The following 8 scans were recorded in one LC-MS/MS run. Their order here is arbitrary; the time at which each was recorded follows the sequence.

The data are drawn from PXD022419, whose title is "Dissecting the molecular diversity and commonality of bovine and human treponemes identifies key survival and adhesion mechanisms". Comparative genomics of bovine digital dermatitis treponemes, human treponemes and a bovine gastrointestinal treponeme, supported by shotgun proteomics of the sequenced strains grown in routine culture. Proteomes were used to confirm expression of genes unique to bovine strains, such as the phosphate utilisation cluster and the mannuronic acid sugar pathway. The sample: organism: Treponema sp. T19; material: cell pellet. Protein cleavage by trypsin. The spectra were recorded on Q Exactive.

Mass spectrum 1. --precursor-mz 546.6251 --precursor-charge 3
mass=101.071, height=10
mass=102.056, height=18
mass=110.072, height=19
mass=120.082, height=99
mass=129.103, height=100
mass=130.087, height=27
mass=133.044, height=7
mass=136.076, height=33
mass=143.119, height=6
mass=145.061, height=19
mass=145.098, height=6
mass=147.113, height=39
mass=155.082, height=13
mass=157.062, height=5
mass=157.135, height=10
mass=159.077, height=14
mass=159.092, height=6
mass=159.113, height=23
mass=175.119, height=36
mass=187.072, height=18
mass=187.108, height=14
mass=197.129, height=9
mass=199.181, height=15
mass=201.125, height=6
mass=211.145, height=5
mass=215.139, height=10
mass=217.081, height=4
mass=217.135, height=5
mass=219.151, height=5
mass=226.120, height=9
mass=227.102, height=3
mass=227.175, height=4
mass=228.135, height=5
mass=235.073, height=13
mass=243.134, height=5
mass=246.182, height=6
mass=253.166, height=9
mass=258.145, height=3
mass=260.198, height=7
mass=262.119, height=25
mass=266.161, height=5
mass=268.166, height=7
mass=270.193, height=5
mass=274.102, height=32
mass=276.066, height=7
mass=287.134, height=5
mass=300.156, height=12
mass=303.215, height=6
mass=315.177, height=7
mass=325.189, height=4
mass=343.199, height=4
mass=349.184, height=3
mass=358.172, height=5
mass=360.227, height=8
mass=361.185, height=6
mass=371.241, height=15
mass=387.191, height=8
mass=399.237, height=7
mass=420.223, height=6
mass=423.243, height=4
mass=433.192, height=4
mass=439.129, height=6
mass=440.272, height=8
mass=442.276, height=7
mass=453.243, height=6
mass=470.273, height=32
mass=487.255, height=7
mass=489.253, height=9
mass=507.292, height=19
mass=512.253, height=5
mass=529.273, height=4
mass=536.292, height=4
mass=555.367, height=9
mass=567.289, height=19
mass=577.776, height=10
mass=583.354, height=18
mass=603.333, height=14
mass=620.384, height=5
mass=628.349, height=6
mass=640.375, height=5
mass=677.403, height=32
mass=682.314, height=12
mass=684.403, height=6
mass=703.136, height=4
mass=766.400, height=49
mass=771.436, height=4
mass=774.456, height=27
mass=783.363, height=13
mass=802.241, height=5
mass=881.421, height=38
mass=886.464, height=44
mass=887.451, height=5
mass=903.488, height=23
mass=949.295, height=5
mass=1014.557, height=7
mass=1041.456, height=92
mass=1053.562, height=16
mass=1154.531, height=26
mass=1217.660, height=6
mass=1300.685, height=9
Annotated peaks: y1 +R = 175.12, y3 +SS = 349.18, y4 +A = 420.22, y5 +F = 567.29, y6 +D = 682.31, y7 +T = 783.36, b2 +AS = 159.08, b3 +Q = 287.13, b4 +A = 358.17, b5-H2O = 453.24, b11-H2O = 1053.56, imm(Q) = 101.07, imm(F) = 120.08
Candidate peptides:
- ASQAITGLLTDFASSR (confident, 99%)
Probably mixed in: VSGELLC[Carbamidomethyl]DYYHKR/3 at m/z 547.27, with b2 = 187.11, y2 = 303.22, y3 = 440.27, y4 = 603.33, y5 = 766.40, y7 = 1041.46
RT (min): 86.2

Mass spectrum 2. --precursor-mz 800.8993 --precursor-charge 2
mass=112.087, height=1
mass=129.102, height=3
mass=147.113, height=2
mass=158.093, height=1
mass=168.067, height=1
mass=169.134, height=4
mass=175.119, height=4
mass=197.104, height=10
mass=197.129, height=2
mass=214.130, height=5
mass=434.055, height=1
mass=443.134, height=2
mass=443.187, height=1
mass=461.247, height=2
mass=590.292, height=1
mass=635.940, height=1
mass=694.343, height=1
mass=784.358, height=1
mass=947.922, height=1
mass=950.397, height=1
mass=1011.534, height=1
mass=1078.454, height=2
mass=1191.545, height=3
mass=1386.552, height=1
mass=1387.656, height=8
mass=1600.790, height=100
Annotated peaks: y1 +R = 175.12, y5 = 461.25, y6 +E = 590.29, y9 +AC[Carbamidomethyl]E = 950.40, y10 +Q = 1078.45, y11 +L = 1191.55, y13 +PV = 1387.66, y13++ = 694.34, b2 +GR = 214.13, y1-NH3 = 158.09, b2-NH3 = 197.10, p = 1600.79, imm(R-NH3) = 112.09
Candidate peptides:
- GRPVLQAC[Carbamidomethyl]EEAGASR (confident, 99%)
RT (min): 26.5

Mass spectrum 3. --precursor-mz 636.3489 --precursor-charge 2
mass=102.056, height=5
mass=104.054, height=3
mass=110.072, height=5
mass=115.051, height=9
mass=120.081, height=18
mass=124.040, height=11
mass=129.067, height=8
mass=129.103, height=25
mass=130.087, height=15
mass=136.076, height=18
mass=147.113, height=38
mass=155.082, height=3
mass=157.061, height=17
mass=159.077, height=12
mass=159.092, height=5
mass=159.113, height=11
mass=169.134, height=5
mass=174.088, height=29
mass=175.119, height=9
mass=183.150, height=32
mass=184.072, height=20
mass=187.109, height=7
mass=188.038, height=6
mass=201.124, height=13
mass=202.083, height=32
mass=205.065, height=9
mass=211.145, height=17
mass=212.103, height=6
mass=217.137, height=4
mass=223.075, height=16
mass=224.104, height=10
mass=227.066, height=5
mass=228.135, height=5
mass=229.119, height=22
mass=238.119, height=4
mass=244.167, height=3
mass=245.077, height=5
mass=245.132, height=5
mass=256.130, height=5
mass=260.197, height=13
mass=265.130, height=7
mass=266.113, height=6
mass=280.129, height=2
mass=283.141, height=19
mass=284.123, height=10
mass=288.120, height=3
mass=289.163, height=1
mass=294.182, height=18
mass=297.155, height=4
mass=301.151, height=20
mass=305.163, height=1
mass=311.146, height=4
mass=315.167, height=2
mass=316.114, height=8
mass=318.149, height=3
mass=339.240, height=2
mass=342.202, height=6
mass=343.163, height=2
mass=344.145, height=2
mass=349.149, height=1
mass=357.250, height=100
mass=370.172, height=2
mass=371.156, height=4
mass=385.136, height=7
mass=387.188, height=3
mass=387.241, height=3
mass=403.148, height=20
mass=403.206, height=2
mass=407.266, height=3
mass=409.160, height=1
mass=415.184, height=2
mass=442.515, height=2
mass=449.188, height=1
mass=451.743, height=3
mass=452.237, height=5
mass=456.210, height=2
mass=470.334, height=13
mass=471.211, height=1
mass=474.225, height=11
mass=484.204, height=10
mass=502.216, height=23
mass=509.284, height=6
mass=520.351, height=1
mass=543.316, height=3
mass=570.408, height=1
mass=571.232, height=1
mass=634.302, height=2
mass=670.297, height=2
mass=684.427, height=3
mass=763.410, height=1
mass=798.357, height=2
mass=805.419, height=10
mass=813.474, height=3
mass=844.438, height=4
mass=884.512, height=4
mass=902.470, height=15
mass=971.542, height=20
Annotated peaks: y1 +K = 147.11, y2 +I = 260.20, y3 +P = 357.25, y4 +I = 470.33, y6 +DV = 684.43, y7 +E = 813.47, y8 +A = 884.51, y9 +S = 971.54, b2 +NS = 202.08, b3 +V = 301.15, y1-H2O = 129.10, y1-NH3 = 130.09, y3-H2O = 339.24, b2-H2O = 184.07, b3-H2O = 283.14, b3-NH3 = 284.12, b4-H2O = 370.17, b4-NH3 = 371.16, b6-NH3 = 571.23, a2 = 174.09, SAE internal = 288.12, AED internal = 316.11, EDV internal = 344.15, VSAE internal = 387.19, SAED internal = 403.15, AEDV internal = 415.18, imm(E) = 102.06
Candidate peptides:
- NSVSAEDVIPIK (confident, 99%)
RT (min): 47.2

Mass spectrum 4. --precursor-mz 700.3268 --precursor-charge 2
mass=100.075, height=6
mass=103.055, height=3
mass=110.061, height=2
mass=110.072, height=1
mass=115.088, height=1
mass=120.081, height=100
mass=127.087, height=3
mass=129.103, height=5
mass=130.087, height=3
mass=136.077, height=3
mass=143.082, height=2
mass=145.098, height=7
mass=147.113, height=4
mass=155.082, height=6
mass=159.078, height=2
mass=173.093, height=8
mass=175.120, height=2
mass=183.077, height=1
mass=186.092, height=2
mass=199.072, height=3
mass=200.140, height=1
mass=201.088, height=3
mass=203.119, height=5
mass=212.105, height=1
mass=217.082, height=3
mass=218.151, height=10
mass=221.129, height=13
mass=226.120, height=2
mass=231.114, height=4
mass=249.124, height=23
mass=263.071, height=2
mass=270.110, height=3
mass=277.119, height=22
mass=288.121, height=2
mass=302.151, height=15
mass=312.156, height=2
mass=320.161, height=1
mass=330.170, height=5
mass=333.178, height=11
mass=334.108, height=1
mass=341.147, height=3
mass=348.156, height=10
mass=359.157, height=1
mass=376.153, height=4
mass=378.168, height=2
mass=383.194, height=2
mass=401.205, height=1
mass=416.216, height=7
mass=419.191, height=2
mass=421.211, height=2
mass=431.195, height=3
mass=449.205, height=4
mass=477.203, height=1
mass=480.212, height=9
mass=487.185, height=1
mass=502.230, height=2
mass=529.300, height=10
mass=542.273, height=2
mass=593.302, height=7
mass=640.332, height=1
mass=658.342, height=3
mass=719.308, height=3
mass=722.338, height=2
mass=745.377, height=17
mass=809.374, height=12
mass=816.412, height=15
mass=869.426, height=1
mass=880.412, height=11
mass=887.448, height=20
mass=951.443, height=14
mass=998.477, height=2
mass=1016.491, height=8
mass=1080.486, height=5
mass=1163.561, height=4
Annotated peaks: y1 +K = 147.11, y2 +A = 218.15, y3 +D = 333.18, y4 +M[Oxidation] = 480.21, y5 +L = 593.30, y6 +E = 722.34, y7 +S = 809.37, y8 +A = 880.41, y9 +A = 951.44, y10 +E = 1080.49, b2 +AT = 173.09, b3 +F = 320.16, b4 +E = 449.21, y1-H2O = 129.10, y1-NH3 = 130.09, y2-H2O = 200.14, y4-CH4SO = 416.22, y5-CH4SO = 529.30, y6-CH4SO = 658.34, y7-CH4SO = 745.38, y8-CH4SO = 816.41, y9-CH4SO = 887.45, y10-CH4SO = 1016.49, y11-CH4SO = 1163.56, b2-H2O = 155.08, b3-H2O = 302.15, b4-H2O = 431.20, b5-H2O = 502.23, a2 = 145.10, a4 = 421.21, AA-CO internal = 115.09, AA internal = 143.08, AS internal = 159.08, EA-H2O internal = 183.08, SE-H2O internal = 199.07, EA internal = 201.09, SE internal = 217.08, TF-CO internal = 221.13, TF-H2O internal = 231.11, TF internal = 249.12, M[Oxidation]D internal = 263.07, ASE-H2O internal = 270.11, FE internal = 277.12, ASE internal = 288.12, SEL-H2O internal = 312.16, SEL internal = 330.17, M[Oxidation]DA internal = 334.11, FEA internal = 348.16, EAAS internal = 359.16, LM[Oxidation]D internal = 376.15, TFE internal = 378.17, ASEL internal = 401.21, FEAA internal = 419.19, SELM[Oxidation] internal = 477.20, imm(F) = 120.08
Candidate peptides:
- ATFEAASELM[Oxidation]DAK (confident, 99%)
RT (min): 41.9

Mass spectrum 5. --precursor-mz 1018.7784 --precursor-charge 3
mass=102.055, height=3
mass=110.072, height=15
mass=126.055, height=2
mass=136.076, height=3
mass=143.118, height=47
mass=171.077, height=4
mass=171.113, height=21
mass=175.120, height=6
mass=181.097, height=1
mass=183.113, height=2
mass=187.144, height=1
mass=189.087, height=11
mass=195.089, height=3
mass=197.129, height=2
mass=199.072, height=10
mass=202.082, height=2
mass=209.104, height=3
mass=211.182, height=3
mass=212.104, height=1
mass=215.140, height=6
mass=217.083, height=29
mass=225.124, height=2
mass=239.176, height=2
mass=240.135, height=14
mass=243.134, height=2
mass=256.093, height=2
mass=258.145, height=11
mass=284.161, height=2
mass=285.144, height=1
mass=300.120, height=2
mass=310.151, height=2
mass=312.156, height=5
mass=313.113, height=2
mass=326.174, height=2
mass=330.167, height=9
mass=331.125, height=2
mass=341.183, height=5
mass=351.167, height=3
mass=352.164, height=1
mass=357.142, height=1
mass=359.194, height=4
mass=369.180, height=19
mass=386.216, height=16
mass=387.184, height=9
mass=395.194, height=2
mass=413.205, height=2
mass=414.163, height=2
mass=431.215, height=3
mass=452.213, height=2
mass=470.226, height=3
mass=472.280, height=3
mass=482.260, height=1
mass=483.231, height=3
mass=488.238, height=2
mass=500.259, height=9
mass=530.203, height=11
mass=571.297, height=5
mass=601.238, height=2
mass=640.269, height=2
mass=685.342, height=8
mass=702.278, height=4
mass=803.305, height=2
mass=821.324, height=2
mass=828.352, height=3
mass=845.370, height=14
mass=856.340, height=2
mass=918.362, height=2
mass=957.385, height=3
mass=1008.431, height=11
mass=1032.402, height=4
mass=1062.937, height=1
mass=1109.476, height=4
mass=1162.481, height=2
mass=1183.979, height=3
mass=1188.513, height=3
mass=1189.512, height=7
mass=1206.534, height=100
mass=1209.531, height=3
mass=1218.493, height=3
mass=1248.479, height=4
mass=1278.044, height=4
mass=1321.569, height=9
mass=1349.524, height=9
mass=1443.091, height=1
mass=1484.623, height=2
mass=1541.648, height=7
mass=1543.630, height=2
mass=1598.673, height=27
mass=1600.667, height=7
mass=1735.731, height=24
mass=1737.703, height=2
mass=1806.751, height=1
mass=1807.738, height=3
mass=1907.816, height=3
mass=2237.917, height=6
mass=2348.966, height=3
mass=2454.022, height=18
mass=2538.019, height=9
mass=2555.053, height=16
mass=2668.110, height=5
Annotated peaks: y1 +R = 175.12, y3 +PN = 386.22, y4 +N = 500.26, y5 +A = 571.30, y6 +N = 685.34, y7 +C[Carbamidomethyl] = 845.37, y8 +Y = 1008.43, y9 +T = 1109.48, y10 +P = 1206.53, y11 +D = 1321.57, y12 +Y = 1484.62, y13 +G = 1541.65, y14 +G = 1598.67, y15 +H = 1735.73, y16 +A = 1806.75, y17 +T = 1907.82, y20 +NSE = 2237.92, y21++ +E = 1183.98, y22 +S = 2454.02, y24 +LT = 2668.11, b2 +GI = 171.11, b3 +S = 258.15, b4 +E = 387.18, b24 = 2555.05, b24++ = 1278.04, y4-NH3 = 483.23, y7-NH3 = 828.35, y10-H2O = 1188.51, y10-NH3 = 1189.51, y21-H2O = 2348.97, y22-H2O++ = 1218.49, b3-H2O = 240.14, b4-H2O = 369.18, b5-H2O = 482.26, b24-NH3 = 2538.02, a2 = 143.12, a4 = 359.19, TS-H2O internal = 171.08, LT-CO internal = 187.14, TS internal = 189.09, HG internal = 195.09, LT-H2O internal = 197.13, SE-H2O internal = 199.07, NS internal = 202.08, AH internal = 209.10, NP internal = 212.10, LT internal = 215.14, SE internal = 217.08, EL-H2O internal = 225.12, EL internal = 243.13, TAH internal = 310.15, ISE-H2O internal = 312.16, SEN-H2O internal = 313.11, ISE internal = 330.17, SEN internal = 331.13, SELT internal = 431.22, imm(E) = 102.06, imm(H) = 110.07, imm(Y) = 136.08
Candidate peptides:
- GISELTSENSETAHGGYDPTYC[Carbamidomethyl]NANPNR (confident, 99%)
RT (min): 41.8

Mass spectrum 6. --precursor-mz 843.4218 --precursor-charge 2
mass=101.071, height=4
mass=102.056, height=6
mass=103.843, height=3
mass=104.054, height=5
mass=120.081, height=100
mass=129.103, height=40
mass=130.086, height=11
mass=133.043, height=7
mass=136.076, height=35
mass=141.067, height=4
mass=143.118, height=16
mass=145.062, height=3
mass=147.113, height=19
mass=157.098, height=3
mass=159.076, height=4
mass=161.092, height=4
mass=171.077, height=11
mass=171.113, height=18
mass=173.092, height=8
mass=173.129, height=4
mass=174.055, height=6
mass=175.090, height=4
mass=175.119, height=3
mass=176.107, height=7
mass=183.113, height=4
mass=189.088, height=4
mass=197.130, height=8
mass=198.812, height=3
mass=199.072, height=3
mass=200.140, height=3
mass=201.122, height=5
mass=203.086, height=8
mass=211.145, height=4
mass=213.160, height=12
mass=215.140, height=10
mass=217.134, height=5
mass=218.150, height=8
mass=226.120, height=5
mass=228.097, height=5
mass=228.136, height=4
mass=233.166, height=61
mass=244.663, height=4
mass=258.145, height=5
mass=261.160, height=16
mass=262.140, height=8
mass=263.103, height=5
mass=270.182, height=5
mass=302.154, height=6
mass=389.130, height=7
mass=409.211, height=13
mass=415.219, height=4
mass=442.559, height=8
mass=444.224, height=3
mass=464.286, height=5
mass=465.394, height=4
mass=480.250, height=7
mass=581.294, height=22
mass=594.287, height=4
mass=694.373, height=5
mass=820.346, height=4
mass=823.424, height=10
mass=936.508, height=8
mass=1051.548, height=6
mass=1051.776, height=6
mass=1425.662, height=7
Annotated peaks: y1 +K = 147.11, y2 +D = 262.14, y3 +F = 409.21, y4 +A = 480.25, y5 +T = 581.29, y6 +I = 694.37, y7 +E = 823.42, y8 +I = 936.51, y9 +D = 1051.55, y13 = 1425.66, b2 +LF = 261.16, y1-H2O = 129.10, y1-NH3 = 130.09, a2 = 233.17, SG internal = 145.06, TS-CO internal = 161.09, TS-H2O internal = 171.08, TA internal = 173.09, TS internal = 189.09, IT-H2O internal = 197.13, IT internal = 215.14, FD internal = 263.10, SGED internal = 389.13, EITA internal = 415.22, imm(E) = 102.06, imm(F) = 120.08
Candidate peptides:
- LFTSGEDIEITAFDK (confident, 99%)
RT (min): 75.1

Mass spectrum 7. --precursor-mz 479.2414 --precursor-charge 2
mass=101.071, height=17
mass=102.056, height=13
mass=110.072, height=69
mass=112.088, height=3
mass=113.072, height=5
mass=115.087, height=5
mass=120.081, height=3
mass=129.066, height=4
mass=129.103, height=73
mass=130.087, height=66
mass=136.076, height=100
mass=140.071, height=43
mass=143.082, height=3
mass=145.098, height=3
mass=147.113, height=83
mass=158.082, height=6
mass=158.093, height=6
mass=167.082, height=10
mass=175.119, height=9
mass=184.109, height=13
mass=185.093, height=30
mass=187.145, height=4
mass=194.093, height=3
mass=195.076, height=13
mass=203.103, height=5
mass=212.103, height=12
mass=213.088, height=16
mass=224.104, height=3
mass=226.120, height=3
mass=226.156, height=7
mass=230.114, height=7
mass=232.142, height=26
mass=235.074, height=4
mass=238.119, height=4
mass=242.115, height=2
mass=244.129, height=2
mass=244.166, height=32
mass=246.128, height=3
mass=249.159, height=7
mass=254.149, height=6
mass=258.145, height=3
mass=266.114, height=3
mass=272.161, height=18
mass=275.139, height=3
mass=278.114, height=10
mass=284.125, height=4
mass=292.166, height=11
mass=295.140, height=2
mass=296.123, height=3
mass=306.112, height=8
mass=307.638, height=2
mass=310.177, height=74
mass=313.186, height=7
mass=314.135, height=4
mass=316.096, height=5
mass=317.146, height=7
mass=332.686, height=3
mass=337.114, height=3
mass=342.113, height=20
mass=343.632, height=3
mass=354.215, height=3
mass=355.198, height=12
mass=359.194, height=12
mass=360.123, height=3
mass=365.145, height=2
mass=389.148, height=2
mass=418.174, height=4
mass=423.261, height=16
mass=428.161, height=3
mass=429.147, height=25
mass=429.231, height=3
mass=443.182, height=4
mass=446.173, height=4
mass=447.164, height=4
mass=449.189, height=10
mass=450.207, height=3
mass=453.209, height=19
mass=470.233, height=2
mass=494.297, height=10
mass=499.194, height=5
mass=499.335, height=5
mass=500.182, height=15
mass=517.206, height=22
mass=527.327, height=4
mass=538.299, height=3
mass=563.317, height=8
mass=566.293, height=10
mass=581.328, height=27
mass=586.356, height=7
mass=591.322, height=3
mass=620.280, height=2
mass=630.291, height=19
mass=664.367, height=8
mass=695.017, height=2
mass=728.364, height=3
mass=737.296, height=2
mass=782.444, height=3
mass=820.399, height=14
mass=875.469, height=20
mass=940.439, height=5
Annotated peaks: y1 +K = 147.11, y2 +Y = 310.18, y3 +L = 423.26, y4 +A = 494.30, y5 +S = 581.33, y6 +M[Oxidation] = 728.36, b2 +QT = 230.11, y1-H2O = 129.10, y1-NH3 = 130.09, y2-H2O = 292.17, y5-H2O = 563.32, y6-CH4SO = 664.37, b2-H2O = 212.10, b2-NH3 = 213.09, b3-NH3 = 360.12, b4-H2O = 446.17, b5-H2O = 517.21, b6-H2O = 630.29, a1 = 101.07, p-H2O++ = 470.23, SAL-H2O internal = 254.15, SAL internal = 272.16, M[Oxidation]SA internal = 306.11, imm(Y) = 136.08
Candidate peptides:
- QTM[Oxidation]SALYK (confident, 99%)
RT (min): 22.1

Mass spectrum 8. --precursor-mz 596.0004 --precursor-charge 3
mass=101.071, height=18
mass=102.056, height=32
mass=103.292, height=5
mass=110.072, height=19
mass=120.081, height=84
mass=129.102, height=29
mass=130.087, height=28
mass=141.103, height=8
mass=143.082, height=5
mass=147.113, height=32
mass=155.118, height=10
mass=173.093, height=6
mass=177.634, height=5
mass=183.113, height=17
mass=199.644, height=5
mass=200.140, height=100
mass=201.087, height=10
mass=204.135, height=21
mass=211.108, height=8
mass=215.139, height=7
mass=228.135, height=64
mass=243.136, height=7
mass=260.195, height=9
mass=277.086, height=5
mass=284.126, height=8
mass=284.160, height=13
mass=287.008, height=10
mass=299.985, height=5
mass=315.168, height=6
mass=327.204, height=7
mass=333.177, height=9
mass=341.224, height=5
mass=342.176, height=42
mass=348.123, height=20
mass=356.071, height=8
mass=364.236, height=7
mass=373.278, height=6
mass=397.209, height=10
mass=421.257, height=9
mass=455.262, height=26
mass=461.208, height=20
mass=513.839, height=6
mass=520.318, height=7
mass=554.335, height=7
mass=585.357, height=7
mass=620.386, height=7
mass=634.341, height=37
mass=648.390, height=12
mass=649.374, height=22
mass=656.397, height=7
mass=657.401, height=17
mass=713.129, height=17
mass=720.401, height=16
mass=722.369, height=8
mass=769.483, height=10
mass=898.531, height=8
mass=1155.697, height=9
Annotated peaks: y1 +K = 147.11, y2 +I = 260.20, y3 +L = 373.28, y4 +M[Oxidation] = 520.32, y6 +AE = 720.40, b2 +NI = 228.14, b3 +N = 342.18, b4 +I = 455.26, b5 +V = 554.34, y1-H2O = 129.10, y1-NH3 = 130.09, y5-CH4SO = 585.36, y6-CH4SO = 656.40, y7-CH4SO = 769.48, y8-CH4SO = 898.53, b2-NH3 = 211.11, a2 = 200.14, NIV internal = 327.20, AEM[Oxidation] internal = 348.12, IAEM[Oxidation] internal = 461.21, imm(Q) = 101.07, imm(E) = 102.06
Candidate peptides:
- NINIVQAAEIAEM[Oxidation]LIK (confident, 99%)
Probably mixed in: IIHGVGALEFLSTLEGK/3 at m/z 595.34, with y2 = 204.14, y3 = 333.18, b3 = 364.24, b4 = 421.26, y6 = 634.34
RT (min): 96.8